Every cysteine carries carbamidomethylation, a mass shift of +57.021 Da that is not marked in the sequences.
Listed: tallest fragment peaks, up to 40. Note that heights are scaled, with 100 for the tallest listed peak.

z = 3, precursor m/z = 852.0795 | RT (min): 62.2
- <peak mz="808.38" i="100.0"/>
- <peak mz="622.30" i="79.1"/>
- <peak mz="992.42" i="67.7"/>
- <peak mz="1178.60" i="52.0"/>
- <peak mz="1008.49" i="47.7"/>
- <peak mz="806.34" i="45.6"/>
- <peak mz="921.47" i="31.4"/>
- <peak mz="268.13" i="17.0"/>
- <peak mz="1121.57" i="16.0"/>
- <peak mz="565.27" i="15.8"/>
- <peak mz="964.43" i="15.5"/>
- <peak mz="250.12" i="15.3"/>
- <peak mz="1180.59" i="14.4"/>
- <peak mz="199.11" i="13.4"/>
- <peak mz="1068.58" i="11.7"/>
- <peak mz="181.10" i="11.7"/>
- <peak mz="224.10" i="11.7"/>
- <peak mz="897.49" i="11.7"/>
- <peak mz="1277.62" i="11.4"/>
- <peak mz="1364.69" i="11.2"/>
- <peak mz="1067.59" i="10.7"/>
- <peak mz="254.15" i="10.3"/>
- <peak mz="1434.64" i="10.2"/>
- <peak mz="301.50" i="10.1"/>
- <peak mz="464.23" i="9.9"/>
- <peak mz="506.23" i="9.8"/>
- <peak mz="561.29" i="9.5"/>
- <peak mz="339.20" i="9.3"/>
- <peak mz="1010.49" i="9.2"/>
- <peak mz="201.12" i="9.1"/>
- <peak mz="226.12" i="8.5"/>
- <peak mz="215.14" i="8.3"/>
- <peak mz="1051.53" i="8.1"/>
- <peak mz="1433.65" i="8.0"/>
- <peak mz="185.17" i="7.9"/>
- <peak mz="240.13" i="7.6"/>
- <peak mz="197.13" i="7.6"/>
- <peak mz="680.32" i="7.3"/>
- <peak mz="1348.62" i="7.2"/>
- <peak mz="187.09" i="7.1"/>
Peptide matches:
  YRADNGEWPTSVGLSLWGTSAMR - near certain, 99%
Elemental formula: C112H168N32O35S
Monoisotopic mass: 2553.2071 Da
Error: +3.8 ppm
Intensity explained: 74%
Neutral mass: 2553.217 Da
Identified fragments: 808.38: y7; 622.30: y6; 992.42: b8; 1178.60: y11; 1008.49: y9; 806.34: b7; 921.47: y8; 1121.57: y10; 565.27: y5; 964.43: a8; 199.11: internal PT; 181.10: internal PT-H2O; 224.10: y4-NH3++; 1364.69: y13; 1434.64: b13 M+1; 464.23: y4; 506.23: b4; 561.29: y10++; 201.12: internal LS; 1433.65: b13

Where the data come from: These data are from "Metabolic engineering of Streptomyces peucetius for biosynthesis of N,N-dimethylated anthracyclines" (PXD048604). organism=Streptomyces peucetius subsp. caesius. The protein sample was treated with trypsin for digestion. Note that the data were acquired on Q Exactive HF with HCD fragmentation.